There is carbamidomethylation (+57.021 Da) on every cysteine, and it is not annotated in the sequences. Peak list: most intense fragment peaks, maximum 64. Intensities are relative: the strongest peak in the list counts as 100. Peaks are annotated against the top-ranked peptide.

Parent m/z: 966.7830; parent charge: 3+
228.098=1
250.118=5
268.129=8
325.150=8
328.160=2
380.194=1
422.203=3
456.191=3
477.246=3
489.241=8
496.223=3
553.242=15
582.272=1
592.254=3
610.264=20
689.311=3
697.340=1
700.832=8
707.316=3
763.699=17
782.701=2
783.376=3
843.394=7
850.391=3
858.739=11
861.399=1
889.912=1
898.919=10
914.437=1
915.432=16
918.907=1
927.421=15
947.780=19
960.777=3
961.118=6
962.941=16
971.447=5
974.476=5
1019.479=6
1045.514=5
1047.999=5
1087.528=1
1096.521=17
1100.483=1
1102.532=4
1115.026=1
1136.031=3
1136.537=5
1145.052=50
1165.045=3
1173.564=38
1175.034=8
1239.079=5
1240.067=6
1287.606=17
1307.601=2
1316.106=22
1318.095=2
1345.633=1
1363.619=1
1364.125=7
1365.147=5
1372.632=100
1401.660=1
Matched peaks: y30^2 at 1372.632 | y25^2 at 1145.052 | y26^2 at 1173.564 | y29^2 at 1316.106 | b7 at 610.264 | y31^3 at 947.780 | y28^2 at 1287.606 | y24^2 at 1096.521 | y30^3 at 915.432 | y21^2 at 962.941 | y20^2 at 927.421 | b6 at 553.242 | y19^2 at 898.919 | b4 at 325.150 | y5 at 489.241 | y15^2 at 700.832 | b3 at 268.129 | y30-17^2 at 1364.125 | y9 at 843.394 | parent-17^3 at 961.118 | y22^2 at 1019.479 | y23^2 at 1047.999 | y27^2 at 1239.079 | y25-17^2 at 1136.537 | b11 at 974.476 | y11 at 971.447 | b3-18 at 250.118 | b12 at 1045.514 | b13 at 1102.532 | b5 at 422.203 | y26-17^2 at 1165.045 | b7-18 at 592.254 | y18^2 at 850.391 | int(P[+15.9949]GPMG) at 456.191 | int(PP[+15.9949]GPM) at 496.223 | y25-18^2 at 1136.031 | b8 at 707.316 | y7 at 689.311 | parent-18^3 at 960.777 | y3-17 at 328.160 | y29-17^2 at 1307.601 | a7 at 582.272 | b10 at 861.399 | y24-18^2 at 1087.528 | y30-18^2 at 1363.619 | y12 at 1100.483 | y10 at 914.437 | y19-18^2 at 889.912 | y20-17^2 at 918.907
Candidate sequences:
* GPP[+15.9949]GPMGPPGLAGPP[+15.9949]GESGREGAPGAEGSP[+15.9949]GR	75%
* none of these	25%
Precursor neutral mass: 2897.327 Da

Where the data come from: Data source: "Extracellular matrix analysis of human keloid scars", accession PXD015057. Organism of origin: Homo sapiens. Conditions of this sample: material: dermis (de-epithelialized skin); extract: 4 M guanidine hydrochloride (integral ECM fraction). Proteolysis: trypsin. The mass spectrometer used for acquisition was Q Exactive.